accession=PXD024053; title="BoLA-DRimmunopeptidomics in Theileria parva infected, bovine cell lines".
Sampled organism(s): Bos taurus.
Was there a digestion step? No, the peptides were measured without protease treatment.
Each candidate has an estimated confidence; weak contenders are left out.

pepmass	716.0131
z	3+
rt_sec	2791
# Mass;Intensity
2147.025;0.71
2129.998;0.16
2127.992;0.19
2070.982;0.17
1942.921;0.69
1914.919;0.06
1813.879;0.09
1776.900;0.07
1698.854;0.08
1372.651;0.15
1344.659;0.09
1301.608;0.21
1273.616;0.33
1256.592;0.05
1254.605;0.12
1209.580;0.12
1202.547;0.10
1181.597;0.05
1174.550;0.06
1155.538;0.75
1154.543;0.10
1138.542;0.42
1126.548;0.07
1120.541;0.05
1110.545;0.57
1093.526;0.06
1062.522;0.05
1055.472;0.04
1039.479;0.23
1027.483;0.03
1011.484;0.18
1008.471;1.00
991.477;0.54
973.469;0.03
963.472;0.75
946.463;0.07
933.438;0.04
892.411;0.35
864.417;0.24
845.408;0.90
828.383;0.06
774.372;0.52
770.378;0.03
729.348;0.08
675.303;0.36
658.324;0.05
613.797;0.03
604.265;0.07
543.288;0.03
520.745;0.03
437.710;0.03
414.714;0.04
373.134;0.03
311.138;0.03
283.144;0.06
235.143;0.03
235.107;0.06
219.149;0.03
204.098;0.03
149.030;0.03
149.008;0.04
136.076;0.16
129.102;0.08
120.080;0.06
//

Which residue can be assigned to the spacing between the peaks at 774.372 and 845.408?
Gap 71.036: alanine (A), residue mass 71.037.

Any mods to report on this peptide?
No modifications to list.

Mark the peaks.
120.080 [immonium F], 136.076 [immonium Y], 204.098 [y2], 235.107 [int. AY], 283.144 [int. FY-CO], 311.138 [int. FY], 373.134 [int. DEQ], 543.288 [b4], 604.265 [y5], 675.303 [y6], 729.348 [b6], 774.372 [y7], 828.383 [y8-NH3], 845.408 [y8], 864.417 [a7], 892.411 [b7], 973.469 [b8-H2O], 991.477 [b8], 1008.471 [y9], 1027.483 [b17-NH3++], 1120.541 [b9-H2O], 1138.542 [b9], 1155.538 [y10], 1254.605 [y11], 1273.616 [a10], 1301.608 [b10], 1344.659 [a11], 1372.651 [b11], 1698.854 [b14], 1813.879 [b15], 1914.919 [a16], 1942.921 [b16], 2070.982 [b17]

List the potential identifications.
1. REEKDAYVFYAVARDEQG	near certain, 99%

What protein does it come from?
Cadherin-17 (CDH17, A6H7H6), residues 300 to 317.

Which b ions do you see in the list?
b4, b6, b7, b8, b9, b10, b11, b14, b15, b16 and b17.

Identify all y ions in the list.
y2, y5, y6, y7, y8, y9, y10 and y11.